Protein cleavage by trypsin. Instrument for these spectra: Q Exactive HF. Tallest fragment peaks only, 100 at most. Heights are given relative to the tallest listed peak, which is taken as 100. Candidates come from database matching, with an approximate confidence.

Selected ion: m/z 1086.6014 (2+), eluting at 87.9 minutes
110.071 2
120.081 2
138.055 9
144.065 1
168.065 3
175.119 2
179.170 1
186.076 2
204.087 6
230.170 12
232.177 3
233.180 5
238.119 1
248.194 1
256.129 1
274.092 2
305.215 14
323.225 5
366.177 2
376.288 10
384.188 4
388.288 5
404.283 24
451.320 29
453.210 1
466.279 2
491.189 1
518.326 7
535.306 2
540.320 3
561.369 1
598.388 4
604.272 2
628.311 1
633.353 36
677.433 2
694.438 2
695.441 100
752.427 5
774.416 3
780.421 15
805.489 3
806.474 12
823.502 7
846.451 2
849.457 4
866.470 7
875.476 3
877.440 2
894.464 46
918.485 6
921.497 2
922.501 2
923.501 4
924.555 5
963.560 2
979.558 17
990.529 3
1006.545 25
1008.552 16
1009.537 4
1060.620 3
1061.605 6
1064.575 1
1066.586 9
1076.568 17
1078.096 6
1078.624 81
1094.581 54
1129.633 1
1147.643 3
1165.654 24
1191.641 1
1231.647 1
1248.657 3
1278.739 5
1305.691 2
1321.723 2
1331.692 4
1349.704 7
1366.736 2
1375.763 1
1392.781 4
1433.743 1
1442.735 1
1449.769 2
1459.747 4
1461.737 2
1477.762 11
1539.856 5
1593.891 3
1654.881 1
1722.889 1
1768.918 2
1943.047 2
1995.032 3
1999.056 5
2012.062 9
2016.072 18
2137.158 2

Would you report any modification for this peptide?
Yes, it carries a TMTpro tag on the N-terminus and a TMTpro tag on K14.

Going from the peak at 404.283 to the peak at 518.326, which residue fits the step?
Taking the difference yields 114.043, in agreement with asparagine (N), residue mass 114.043.

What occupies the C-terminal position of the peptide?
Lysine, K.

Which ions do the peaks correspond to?
| m/z | ion |
|---|---|
| 120.081 | imm F |
| 238.119 | internal-PGT-18 |
| 256.129 | internal-PGT |
| 305.215 | cleaved tag |
| 376.288 | a1 |
| 384.188 | internal-PGTQ |
| 404.283 | b1 |
| 451.320 | y1 |
| 491.189 | internal-NDFN |
| 518.326 | b2 |
| 598.388 | y2 |
| 628.311 | internal-PGTQPF |
| 633.353 | b3 |
| 677.433 | y3-18 |
| 695.441 | y3 |
| 752.427 | a4 |
| 780.421 | b4 |
| 805.489 | y4-18 |
| 806.474 | y4-17 |
| 823.502 | y4 |
| 866.470 | a5 |
| 877.440 | b5-17 |
| 894.464 | b5 |
| 924.555 | y5 |
| 963.560 | y6-18 |
| 990.529 | b6-17 |
| 1060.620 | y7-18 |
| 1061.605 | y7-17 |
| 1066.586 | a7 |
| 1076.568 | b7-18 |
| 1078.096 | precursor-17^2 |
| 1078.624 | y7 |
| 1094.581 | b7 |
| 1147.643 | y8-18 |
| 1165.654 | y8 |
| 1191.641 | b8 |
| 1248.657 | b9 |
| 1278.739 | y9 |
| 1331.692 | b10-18 |
| 1349.704 | b10 |
| 1375.763 | y10-17 |
| 1392.781 | y10 |
| 1449.769 | a11 |
| 1459.747 | b11-18 |
| 1477.762 | b11 |
| 1539.856 | y11 |
| 1654.881 | y12 |
| 1768.918 | y13 |

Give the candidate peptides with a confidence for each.
1. (tmtpro)-VNDFNLSPGTQPFK(tmtpro) 99%